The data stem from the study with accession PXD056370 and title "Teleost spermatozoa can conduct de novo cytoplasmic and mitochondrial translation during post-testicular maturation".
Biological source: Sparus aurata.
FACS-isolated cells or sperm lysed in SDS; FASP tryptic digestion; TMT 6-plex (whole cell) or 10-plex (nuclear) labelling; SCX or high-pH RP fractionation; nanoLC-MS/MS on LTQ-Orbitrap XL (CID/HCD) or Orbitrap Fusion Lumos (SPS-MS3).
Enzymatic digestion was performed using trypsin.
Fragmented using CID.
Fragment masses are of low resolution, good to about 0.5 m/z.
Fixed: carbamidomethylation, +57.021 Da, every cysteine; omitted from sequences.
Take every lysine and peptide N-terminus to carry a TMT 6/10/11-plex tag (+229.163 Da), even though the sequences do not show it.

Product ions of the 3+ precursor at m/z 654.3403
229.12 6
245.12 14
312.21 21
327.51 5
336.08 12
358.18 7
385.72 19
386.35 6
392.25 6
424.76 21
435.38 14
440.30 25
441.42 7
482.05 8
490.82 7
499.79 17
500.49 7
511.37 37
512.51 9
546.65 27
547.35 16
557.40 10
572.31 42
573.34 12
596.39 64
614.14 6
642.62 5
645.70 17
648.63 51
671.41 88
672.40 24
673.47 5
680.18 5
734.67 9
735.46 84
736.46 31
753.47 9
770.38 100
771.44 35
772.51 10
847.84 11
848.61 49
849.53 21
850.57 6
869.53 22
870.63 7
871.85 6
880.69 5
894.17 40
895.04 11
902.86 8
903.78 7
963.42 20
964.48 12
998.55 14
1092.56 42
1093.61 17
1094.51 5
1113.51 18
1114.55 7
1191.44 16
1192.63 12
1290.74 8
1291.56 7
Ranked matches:
1. ASALYIDEVVCAQHR	0.99
Precursor error: -2.5 ppm
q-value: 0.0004
Taxon: Sparus aurata
Measured neutral mass: 1959.999 Da
Annotation: y(2) = 312.21; y(6)²⁺ = 385.72; y(7)²⁺ = 435.38; y(3) = 440.30; y(3)+i = 441.42; y(8)-H2O²⁺ = 490.82; y(8)²⁺ = 499.79; y(4) = 511.37; y(4)+i = 512.51; b(8)²⁺ = 546.65; y(9)²⁺ = 557.40; b(4) = 572.31; b(4)+i = 573.34; b(9)²⁺ = 596.39; y(10)²⁺ = 614.14; b(10)²⁺ = 645.70; parent-H2O³⁺ = 648.63; y(5) = 671.41; y(5)+i = 672.40; b(5) = 735.46; b(5)+i = 736.46; y(6)-NH3 = 753.47; y(6) = 770.38; y(6)+i = 771.44; b(6) = 848.61; b(6)+i = 849.53; y(7) = 869.53; y(7)+i = 870.63; b(14)²⁺ = 894.17; b(7) = 963.42; b(7)+i = 964.48; y(8) = 998.55; b(8) = 1092.56; b(8)+i = 1093.61; y(9) = 1113.51; y(9)+i = 1114.55; b(10) = 1290.74; b(10)+i = 1291.56